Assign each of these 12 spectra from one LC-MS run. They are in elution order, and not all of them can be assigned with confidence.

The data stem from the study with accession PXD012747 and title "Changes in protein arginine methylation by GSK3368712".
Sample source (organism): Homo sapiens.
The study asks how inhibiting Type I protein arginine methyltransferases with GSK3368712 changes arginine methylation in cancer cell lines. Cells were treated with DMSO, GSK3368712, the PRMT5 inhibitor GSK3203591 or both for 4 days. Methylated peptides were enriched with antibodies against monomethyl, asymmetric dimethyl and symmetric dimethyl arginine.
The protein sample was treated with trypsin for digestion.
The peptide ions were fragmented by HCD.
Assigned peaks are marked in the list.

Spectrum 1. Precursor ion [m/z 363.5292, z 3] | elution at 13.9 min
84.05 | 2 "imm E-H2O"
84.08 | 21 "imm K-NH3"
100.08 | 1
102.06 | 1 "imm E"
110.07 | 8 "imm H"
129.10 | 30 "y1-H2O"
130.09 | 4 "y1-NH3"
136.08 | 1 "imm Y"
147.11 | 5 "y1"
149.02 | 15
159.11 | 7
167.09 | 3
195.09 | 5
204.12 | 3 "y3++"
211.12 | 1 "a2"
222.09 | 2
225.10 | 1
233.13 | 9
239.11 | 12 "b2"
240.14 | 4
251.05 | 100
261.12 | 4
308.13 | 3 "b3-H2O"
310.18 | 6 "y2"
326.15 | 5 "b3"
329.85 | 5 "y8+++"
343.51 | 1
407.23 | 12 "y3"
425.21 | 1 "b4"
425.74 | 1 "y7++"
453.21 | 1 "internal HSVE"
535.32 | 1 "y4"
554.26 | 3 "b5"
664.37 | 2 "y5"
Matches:
1) THSVEKPYK	99%
Modified residues: none | Matched intensity: 46% | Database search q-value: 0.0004 | Order not fixed by the main ion series: none

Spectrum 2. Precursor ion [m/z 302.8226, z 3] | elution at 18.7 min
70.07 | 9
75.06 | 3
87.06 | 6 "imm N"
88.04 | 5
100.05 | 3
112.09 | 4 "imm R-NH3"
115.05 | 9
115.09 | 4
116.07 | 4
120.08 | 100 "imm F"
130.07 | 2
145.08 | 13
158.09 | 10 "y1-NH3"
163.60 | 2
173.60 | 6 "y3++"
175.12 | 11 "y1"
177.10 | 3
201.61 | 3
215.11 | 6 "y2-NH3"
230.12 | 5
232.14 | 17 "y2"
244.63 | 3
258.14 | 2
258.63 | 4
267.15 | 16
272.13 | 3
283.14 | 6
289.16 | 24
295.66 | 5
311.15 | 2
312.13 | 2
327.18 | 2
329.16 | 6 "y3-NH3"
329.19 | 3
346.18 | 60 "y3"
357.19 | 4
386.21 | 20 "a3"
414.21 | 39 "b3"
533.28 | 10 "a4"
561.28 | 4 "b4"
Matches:
1) LHYFNGR	35%
2) KNNFGNGR	10%
3) another sequence or form	55%
More than one peptide fits the precursor and some of the fragments.

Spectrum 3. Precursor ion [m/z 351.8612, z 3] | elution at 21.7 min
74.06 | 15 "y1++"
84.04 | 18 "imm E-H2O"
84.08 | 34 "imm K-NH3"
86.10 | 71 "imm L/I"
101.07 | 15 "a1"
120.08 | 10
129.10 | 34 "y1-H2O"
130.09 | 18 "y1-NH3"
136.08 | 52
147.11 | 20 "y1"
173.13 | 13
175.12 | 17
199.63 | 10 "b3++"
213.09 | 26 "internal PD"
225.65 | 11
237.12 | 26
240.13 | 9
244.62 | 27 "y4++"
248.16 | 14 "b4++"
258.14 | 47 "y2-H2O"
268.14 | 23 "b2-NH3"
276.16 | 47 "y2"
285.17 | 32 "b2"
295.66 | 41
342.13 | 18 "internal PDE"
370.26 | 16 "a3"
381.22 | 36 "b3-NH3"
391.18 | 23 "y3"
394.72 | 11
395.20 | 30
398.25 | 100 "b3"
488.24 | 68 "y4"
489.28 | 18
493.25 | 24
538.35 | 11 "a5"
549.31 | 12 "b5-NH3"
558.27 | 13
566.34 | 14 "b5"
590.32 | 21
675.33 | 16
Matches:
1) QRLPAPDEK	99%
Modified residues: none | Matched intensity: 71% | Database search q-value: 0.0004 | Order not fixed by the main ion series: Q1-R2

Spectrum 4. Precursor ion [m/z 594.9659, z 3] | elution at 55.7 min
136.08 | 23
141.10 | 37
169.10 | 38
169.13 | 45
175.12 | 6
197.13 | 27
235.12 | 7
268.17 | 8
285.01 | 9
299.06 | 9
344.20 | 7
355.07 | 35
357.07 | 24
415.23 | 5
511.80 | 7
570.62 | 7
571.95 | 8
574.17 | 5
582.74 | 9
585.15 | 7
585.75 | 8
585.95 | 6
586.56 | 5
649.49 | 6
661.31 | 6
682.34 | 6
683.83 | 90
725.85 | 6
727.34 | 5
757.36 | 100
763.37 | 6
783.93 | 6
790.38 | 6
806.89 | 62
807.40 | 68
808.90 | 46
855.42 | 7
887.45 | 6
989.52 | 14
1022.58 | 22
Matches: unassigned

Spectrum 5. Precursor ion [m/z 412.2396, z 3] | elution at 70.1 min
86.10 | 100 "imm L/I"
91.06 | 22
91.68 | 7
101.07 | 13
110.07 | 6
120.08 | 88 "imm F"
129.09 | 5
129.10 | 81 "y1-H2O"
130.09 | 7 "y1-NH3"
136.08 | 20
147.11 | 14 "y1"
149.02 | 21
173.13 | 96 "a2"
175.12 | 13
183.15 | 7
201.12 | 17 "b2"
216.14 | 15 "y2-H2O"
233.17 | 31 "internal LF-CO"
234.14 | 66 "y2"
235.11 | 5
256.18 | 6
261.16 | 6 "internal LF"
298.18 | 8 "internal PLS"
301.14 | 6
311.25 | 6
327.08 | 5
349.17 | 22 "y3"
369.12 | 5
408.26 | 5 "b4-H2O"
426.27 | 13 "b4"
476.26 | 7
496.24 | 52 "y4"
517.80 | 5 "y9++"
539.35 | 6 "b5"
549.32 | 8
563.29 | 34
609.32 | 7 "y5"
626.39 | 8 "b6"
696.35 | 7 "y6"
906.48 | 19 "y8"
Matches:
1) TVKPLSLFDSK	99%
Modified residues: none | Matched intensity: 77% | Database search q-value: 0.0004 | Order not fixed by the main ion series: T1-V2

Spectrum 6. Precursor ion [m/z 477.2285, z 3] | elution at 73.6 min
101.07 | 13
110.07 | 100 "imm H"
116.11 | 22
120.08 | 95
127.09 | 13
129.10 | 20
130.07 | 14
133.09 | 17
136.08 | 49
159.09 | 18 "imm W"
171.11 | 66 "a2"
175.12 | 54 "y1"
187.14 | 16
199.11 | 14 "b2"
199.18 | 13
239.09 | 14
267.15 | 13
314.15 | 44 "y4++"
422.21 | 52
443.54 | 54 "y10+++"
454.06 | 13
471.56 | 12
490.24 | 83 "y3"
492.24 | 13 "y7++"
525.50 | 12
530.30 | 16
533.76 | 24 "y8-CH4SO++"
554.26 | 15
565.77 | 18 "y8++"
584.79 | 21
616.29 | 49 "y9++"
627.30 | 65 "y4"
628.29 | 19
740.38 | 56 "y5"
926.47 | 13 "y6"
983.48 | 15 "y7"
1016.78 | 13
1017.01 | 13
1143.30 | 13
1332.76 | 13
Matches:
1) TPTM[Oxidation]GWLHWER	99%
Modified residues: oxidation on M4 | Matched intensity: 57% | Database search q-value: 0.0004 | Order not fixed by the main ion series: W9-E10

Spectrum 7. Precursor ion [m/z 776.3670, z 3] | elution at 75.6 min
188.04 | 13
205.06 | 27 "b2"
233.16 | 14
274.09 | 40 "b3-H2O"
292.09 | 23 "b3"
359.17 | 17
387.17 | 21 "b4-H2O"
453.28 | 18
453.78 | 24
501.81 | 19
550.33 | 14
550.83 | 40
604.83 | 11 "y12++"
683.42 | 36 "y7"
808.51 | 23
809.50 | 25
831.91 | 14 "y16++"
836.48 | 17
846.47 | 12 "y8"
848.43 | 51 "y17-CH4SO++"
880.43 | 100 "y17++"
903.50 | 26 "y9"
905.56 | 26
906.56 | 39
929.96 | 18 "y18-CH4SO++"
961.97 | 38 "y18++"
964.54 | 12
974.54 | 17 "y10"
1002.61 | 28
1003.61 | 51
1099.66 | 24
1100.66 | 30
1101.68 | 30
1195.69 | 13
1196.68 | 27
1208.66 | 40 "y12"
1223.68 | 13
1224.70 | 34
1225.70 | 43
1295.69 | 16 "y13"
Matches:
1) GM[Oxidation]SIYPGYM[Oxidation]SPHAGYPAGGLLR	99%
Modified residues: oxidation on M2 and oxidation on M9 | Matched intensity: 45% | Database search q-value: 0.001 | Order not fixed by the main ion series: G1-M2, G7-M9, P11-H12, P16-R22

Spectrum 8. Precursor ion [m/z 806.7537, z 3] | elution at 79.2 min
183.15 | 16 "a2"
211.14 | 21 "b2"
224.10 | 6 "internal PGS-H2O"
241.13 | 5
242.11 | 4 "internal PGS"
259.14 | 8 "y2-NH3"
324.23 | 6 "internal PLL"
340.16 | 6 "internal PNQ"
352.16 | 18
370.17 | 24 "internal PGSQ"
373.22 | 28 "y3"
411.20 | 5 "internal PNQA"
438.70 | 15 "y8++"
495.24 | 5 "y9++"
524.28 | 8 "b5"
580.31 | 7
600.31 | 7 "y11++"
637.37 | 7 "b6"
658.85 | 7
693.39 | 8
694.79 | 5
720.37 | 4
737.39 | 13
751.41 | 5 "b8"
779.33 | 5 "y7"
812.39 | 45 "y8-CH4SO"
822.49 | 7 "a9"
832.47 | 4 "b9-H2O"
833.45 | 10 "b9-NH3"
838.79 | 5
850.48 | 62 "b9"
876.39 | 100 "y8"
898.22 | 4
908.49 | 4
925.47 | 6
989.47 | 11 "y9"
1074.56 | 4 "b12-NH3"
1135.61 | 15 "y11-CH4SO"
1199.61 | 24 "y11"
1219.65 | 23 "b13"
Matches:
1) IPNQALGGVPGSQPLLPSGM[Oxidation]DPTR	90%
Modified residues: oxidation on M20 | Matched intensity: 85% | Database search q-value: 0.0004 | Order not fixed by the main ion series: I1-P2, N3-A5, P10-Q13, P14-L15, S18-D21, P22-R24

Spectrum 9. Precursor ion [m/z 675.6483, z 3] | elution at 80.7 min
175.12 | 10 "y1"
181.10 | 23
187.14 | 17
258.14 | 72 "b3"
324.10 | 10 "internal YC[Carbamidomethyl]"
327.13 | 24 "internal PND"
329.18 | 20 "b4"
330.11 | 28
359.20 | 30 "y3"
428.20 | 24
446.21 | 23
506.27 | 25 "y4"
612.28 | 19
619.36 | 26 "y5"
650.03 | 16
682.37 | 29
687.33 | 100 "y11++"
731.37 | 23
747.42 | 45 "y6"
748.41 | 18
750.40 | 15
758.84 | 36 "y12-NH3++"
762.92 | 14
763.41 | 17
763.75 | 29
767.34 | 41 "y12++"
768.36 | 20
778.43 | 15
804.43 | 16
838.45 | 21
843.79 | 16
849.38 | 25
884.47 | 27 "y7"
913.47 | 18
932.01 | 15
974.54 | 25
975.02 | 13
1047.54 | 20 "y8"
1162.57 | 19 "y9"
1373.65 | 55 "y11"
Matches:
1) SGLAYC[Carbamidomethyl]PNDYHQLFSPR	99%
Modified residues: carbamidomethylation on C6 | Matched intensity: 54% | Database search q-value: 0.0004 | Order not fixed by the main ion series: S1-L3, P7-N8, S15-P16

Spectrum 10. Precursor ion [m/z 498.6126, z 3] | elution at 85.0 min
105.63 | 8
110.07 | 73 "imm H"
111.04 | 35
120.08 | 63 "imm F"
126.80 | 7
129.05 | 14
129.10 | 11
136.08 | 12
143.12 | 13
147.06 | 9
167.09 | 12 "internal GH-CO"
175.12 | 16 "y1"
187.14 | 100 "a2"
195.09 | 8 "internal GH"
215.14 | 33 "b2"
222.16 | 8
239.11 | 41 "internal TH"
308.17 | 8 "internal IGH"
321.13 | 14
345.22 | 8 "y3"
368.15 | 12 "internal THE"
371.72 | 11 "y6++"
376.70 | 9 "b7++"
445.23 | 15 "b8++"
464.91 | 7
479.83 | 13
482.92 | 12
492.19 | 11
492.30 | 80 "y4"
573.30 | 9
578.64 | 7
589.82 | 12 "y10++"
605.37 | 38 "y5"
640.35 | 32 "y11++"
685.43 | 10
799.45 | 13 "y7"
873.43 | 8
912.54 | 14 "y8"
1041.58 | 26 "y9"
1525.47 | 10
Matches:
1) TLTHEIGHIFGLR	99%
Modified residues: none | Matched intensity: 74% | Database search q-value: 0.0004 | Order not fixed by the main ion series: T1-L2, G11-L12

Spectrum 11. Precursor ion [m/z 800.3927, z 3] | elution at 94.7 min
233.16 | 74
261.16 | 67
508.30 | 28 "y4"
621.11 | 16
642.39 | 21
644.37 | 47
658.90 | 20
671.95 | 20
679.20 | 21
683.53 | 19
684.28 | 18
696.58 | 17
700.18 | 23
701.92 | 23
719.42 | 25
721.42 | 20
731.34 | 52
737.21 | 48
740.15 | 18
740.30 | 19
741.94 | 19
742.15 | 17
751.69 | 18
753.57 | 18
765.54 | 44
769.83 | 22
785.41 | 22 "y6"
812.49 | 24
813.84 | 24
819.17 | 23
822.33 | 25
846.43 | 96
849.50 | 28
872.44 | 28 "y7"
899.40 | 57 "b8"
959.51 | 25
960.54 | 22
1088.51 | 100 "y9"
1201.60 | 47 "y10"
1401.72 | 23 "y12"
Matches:
1) TPEQC[Carbamidomethyl]PSVVSLLSESYNPHVR	90%
Modified residues: carbamidomethylation on C5 | Matched intensity: 24% | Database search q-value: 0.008 | Order not fixed by the main ion series: T1-V8, S10-L11, S13-E14, Y16-N17, P18-R21

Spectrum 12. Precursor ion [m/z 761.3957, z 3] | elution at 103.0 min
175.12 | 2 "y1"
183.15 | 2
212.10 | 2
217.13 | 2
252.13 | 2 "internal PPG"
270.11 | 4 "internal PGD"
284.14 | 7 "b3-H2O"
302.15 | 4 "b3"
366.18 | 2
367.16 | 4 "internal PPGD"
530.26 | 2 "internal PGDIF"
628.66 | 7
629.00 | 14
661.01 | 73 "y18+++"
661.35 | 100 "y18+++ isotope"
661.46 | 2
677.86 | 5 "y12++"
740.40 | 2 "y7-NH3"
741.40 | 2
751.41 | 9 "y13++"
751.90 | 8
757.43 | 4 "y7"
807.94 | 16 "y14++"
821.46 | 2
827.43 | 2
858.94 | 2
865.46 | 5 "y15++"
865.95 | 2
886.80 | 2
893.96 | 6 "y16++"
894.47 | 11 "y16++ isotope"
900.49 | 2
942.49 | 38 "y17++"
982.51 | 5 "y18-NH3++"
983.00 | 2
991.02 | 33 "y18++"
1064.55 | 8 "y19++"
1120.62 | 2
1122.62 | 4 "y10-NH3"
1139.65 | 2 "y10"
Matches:
1) GPFPPGDIFSQPERPFLAPGR	99%
Modified residues: none | Matched intensity: 86% | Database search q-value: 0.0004 | Order not fixed by the main ion series: G1-P2, S10-Q11, P12-R14, P15-G20